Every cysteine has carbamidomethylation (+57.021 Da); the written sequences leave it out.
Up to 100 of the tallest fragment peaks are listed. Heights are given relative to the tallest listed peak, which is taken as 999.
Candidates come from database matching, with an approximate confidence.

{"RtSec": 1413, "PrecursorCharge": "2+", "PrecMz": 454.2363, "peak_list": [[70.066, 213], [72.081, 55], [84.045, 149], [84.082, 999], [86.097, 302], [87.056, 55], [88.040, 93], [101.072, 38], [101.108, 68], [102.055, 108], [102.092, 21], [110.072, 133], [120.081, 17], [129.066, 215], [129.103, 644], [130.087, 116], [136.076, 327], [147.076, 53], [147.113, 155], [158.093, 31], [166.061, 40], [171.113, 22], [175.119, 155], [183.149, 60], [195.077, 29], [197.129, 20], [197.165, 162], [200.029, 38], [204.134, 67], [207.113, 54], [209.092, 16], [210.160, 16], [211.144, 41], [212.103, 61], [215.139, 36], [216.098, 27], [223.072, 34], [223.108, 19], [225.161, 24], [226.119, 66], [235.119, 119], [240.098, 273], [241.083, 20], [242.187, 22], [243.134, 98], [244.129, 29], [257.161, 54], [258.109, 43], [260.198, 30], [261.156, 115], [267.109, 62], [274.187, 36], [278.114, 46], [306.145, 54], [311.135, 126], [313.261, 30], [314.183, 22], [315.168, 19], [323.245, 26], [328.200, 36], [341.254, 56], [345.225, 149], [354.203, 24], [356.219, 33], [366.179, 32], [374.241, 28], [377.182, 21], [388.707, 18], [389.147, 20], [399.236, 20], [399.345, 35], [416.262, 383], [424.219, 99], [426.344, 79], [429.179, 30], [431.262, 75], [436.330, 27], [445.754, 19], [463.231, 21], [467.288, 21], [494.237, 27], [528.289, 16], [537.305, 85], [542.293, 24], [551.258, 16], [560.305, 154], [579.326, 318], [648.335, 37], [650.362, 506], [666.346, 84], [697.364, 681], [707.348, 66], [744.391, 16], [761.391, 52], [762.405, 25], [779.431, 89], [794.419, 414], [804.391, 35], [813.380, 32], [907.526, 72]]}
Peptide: EQAYAAVR (confidence 99%)
Formula: C39H62N12O13
Theoretical neutral mass: 906.4559 Da
Error: +2.3 ppm
From protein: D-stereospecific phenylhydantoinase (hyuA, A0A0B7GRA5)
Protein positions: 462-469
Measured neutral mass: 906.458 Da
Residues whose order the peaks leave open: E1-Q2
Ion assignments: 650.362 -> y(6) | 416.262 -> y(4) | 136.076 -> imm(Y) | 579.326 -> y(5) | 240.098 -> b(2)-18 | 175.119 -> y(1) | 84.045 -> imm(E-18) | 345.225 -> y(3) | 311.135 -> b(3)-18 | 102.055 -> a(1) | 72.081 -> imm(V) | 257.161 -> y(2)-17 | 306.145 -> int(AYA) | 761.391 -> y(7)-17 | 258.109 -> b(2) | 101.072 -> imm(Q) | 328.200 -> y(3)-17 | 274.187 -> y(2) | 158.093 -> y(1)-17 | 377.182 -> int(AYAA) | 241.083 -> b(2)-17 | 399.236 -> y(4)-17

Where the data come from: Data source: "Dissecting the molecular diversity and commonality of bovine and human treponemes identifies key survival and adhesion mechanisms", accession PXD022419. Recorded for this sample: organism: Treponema phagedenis; material: cell pellet. Enzyme: trypsin. The data come from Q Exactive.